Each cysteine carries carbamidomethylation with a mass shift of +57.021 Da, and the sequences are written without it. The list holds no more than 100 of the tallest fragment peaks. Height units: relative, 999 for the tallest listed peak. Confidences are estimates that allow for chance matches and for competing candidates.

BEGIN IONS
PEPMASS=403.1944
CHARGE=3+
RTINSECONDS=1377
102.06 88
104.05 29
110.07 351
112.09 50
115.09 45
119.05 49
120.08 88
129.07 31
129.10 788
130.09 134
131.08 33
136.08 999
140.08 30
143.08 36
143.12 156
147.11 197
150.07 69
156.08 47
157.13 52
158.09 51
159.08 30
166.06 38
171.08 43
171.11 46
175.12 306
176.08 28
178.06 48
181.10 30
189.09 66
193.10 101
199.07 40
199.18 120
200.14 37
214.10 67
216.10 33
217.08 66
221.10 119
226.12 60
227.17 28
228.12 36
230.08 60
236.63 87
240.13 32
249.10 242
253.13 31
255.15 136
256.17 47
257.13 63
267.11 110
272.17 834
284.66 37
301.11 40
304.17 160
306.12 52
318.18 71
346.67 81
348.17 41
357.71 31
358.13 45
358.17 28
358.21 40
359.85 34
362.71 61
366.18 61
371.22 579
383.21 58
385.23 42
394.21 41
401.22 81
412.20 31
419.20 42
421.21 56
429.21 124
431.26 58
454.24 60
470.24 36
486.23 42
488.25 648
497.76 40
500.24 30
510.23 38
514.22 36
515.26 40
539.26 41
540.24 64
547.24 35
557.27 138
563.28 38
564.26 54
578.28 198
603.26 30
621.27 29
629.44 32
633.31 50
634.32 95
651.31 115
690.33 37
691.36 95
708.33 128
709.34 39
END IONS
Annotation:
y_1: 175.12
y_2: 272.17
y_3: 401.22
y_4: 488.25
y_5: 651.31
y_6: 708.33
b_2: 200.14
b_4: 429.21
b_5: 500.24
b_6: 557.27
y_1-NH3: 158.09
y_2-NH3: 255.15
y_3-H2O: 383.21
y_4-H2O: 470.24
y_6-H2O: 690.33
b_6-H2O: 539.26
b_6-NH3: 540.24
int. NDA: 301.11
int. NDAG: 358.13
int. KND: 358.17
E immonium: 102.06
R-NH3 immonium: 112.09
Y immonium: 136.08
Interpretation: AKNDAGYSEPR [near certain]
Elemental formula: C50H78N16O19
Precursor error: -1.3 ppm
Explained intensity: 40%
Bond coverage: 8 of 10
Taxon: Mus musculus
Measured neutral mass: 1206.561 Da

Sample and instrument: Organism of origin: Mus musculus. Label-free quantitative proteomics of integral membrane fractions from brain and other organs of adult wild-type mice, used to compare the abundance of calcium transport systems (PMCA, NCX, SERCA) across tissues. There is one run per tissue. Sample details: genotype: wild type; material: skeletal muscle; extract: integral membrane fraction (carbonate-extracted); time: adult. Proteolytic enzyme: trypsin.